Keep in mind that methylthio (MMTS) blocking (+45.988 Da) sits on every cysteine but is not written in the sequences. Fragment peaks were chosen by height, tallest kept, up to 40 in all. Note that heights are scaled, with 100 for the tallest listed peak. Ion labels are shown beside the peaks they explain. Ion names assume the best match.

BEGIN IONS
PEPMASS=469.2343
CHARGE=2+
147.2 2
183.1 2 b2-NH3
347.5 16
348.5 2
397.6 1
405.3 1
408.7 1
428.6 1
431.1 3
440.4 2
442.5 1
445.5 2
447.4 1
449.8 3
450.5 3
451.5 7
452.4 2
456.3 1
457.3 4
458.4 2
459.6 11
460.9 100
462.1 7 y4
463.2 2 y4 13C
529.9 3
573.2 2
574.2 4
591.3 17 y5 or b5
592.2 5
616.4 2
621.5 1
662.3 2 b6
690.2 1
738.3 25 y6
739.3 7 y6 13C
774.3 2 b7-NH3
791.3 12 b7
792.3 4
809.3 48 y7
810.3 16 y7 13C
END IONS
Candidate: KAFEDAEK
Confidence in the match: 75%
Alternative assignments: KAFEEADK (20%)
More than one peptide fits the precursor and some of the fragments.
Measured neutral mass: 936.454 Da

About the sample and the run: Sample: Bemisia tabaci. Sample details: material: whole adult insects; medium: cotton seedlings. The protease used was trypsin. Mass spectrometer used: LTQ Orbitrap Velos. Expect fragment mass errors of up to 0.5 m/z.